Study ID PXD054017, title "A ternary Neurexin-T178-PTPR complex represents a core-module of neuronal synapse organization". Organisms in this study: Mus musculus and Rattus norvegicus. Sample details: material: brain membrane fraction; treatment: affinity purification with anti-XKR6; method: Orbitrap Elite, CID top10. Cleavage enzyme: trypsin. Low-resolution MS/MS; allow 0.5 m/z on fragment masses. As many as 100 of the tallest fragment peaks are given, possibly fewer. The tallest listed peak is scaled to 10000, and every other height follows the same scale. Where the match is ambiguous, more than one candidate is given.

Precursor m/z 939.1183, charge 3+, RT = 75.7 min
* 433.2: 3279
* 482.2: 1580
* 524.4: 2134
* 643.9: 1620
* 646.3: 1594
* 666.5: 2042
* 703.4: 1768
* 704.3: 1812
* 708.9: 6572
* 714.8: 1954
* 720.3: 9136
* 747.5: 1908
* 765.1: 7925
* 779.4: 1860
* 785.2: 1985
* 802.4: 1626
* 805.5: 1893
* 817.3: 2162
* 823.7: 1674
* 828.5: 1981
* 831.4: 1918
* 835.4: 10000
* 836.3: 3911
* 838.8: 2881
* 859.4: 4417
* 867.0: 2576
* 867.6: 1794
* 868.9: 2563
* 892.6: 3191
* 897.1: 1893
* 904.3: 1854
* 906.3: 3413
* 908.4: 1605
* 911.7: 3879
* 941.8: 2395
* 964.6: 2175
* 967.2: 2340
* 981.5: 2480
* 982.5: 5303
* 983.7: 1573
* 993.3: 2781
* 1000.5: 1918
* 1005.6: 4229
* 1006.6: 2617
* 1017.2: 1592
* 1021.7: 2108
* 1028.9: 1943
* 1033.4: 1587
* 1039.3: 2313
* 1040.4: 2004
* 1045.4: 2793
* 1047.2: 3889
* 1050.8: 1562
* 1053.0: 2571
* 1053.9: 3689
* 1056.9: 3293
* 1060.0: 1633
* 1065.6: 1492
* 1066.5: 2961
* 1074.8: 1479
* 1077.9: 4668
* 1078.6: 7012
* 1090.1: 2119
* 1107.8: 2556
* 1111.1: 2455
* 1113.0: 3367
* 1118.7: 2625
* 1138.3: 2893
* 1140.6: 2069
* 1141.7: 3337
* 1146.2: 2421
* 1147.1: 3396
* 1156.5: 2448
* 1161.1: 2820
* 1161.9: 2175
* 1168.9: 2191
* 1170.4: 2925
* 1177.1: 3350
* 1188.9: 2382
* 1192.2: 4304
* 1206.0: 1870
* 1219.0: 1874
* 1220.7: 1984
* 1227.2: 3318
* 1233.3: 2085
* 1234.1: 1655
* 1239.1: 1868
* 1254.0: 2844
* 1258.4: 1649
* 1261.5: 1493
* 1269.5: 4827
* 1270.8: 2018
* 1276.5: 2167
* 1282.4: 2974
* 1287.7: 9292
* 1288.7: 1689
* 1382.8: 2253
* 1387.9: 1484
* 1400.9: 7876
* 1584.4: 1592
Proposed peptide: EFSLTC(+57.02)MITGFLPAEIAVDWTSNGR (99%)
Chemical formula: C125H191N31O39S2 | Monoisotopic mass: 2814.3357 Da | Precursor mass error: -0.9 ppm | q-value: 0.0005 | Observed mass: 2814.333 Da
Annotation: {"y7": 835.4, "b11": 1287.7, "y6": 720.3, "y14²⁺": 765.1, "b12": 1400.9, "b8": 982.5, "b21²⁺": 1192.2, "y9": 1005.6, "y7 iso1": 836.3, "b16²⁺": 906.3, "b20²⁺": 1141.7, "y4": 433.2, "y21²⁺": 1170.4, "y15²⁺": 838.8, "y10": 1118.7, "y9 iso1": 1006.6, "y16²⁺": 867.0, "b17²⁺": 941.8, "b10": 1140.6, "b14²⁺": 785.2, "b11 iso1": 1288.7, "b9-H2O": 1065.6}